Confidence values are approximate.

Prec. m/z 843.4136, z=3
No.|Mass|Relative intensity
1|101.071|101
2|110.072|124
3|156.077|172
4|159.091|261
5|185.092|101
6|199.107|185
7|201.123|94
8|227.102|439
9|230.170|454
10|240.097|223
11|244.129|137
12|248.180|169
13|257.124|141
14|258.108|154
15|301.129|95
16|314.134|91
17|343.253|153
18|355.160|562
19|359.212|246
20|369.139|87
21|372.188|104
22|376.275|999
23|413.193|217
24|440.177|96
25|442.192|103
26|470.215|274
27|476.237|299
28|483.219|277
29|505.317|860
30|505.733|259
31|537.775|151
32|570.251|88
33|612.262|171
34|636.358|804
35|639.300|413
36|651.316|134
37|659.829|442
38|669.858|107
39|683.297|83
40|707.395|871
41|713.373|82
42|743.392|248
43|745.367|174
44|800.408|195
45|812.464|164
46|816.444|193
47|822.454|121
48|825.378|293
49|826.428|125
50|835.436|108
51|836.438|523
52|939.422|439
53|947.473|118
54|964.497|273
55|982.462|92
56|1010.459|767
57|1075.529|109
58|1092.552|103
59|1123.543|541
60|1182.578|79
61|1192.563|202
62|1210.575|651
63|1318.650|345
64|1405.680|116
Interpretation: [TMT6plex]-MDYWNALSPEQQEAMEK[TMT6plex]
Reliability: near certain, 99%
Mods: a TMT 6/10/11-plex tag on the N-terminus and a TMT 6/10/11-plex tag on K17; Elemental formula: C105[13C]8H172N24[15N]2O35S2; Precursor mass error: +2.4 ppm; Share of listed intensity explained: 78%; Bond coverage: 14 of 16; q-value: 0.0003; Protein: ABC transporter substrate-binding protein (DQK91_16210, A0A6P1ZEA1); Position in protein: 238-254; Precursor neutral mass: 2527.219 Da; Peptide ends: one end was not made by the enzyme
Assignments: imm(Q) 101.071; imm(W) 159.091; int. SP 185.092; int. PE-CO 199.107; int. LS 201.123; int. PE 227.102; whole tag 230.170; int. EQ-H2O 240.097; int. QQ 257.124; int. EQ 258.108; int. WN 301.129; int. SPE 314.134; int. PEQ 355.160; y_1 376.275; int. SPEQ 442.192; b_2 476.237; int. PEQQ 483.219; y_2 505.317; y_7-H2O++ 537.775; int. PEQQE 612.262; y_3 636.358; b_3 639.300; y_9-NH3++ 651.316; y_9++ 659.829; int. PEQQEA 683.297; y_4 707.395; b_4 825.378; y_5 836.438; b_5 939.422; y_6-NH3 947.473; y_6 964.497; a_6 982.462; b_6 1010.459; y_7-NH3 1075.529; y_7 1092.552; b_7 1123.543; a_8 1182.578; b_8-H2O 1192.563; b_8 1210.575; y_9 1318.650; y_10 1405.680

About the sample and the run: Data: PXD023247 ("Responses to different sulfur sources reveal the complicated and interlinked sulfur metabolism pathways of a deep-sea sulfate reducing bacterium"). Sampled organism(s): Oceanidesulfovibrio marinus. Conditions of this sample: run type: fraction series; strain: CS1; material: cells. Peptides were generated by digestion with trypsin. Acquired on Q Exactive Plus with HCD.